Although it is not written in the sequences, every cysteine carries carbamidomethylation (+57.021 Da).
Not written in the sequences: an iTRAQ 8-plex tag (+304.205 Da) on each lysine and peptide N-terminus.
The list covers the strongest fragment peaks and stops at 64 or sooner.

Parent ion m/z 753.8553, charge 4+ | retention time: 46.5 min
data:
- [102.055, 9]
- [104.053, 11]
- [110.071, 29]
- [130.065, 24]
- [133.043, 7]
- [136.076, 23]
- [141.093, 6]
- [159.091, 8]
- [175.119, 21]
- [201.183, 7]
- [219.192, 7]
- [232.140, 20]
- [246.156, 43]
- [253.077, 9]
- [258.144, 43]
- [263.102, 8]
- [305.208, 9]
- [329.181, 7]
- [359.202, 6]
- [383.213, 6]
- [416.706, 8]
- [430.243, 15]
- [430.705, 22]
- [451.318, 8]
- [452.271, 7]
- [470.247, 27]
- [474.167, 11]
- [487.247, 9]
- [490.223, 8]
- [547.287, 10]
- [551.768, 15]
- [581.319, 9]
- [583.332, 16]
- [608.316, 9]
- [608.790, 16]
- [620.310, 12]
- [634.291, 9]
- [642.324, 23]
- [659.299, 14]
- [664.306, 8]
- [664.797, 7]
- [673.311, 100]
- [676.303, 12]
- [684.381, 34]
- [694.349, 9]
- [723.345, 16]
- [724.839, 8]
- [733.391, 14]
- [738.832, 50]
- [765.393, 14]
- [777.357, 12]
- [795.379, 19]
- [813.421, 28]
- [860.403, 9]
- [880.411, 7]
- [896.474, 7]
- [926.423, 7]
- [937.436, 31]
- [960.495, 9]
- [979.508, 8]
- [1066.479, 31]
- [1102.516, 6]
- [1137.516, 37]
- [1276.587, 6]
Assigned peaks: y1+ +R = 175.119, y2+ +A = 246.156, y3+ +H = 383.213, y4+ +S = 470.247, y5+ +L = 583.332, y6+ +T = 684.381, y7+ +E = 813.421, y8+ +F = 960.495, y11+ +DSN = 1276.587, b3+ +STD = 608.316, b4+ +D = 723.345, b5+ +H = 860.403, b5++ = 430.705, b6++ +L = 487.247, b7++ +E = 551.768, b8++ +N = 608.790, b9++ +E = 673.311, b10++ +M = 738.832, b11++ +I = 795.379, b13++ +FD = 926.423, b9-H2O++ = 664.306, b9-NH3++ = 664.797, internal-FD = 263.102, Imm-E = 102.055, Imm-M = 104.053, Imm-H = 110.071
Best candidate: STDDHLENEMIFDSNFETLSHAR (0.99)
PTMs: only the fixed ones; Monoisotopic mass: 3011.3874 Da; Intensity explained: 51%; Protein: Beta-1,3-glucan binding protein (C7M84_011250, A0A423T1V1); Species: Penaeus vannamei; Observed mass: 3011.392 Da

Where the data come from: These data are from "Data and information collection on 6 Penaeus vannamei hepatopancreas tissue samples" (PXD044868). Sample organism: Penaeus vannamei. Hepatopancreas protein extraction, iTRAQ labelling of pooled subgroups (3 per group), LC-MS/MS on a Q Exactive HF. Conditions of this sample: material: hepatopancreas; treatment: white spot syndrome virus infection; time: 12 h post infection. The digest was prepared with trypsin. Tandem mass spectra were obtained on Q Exactive HF.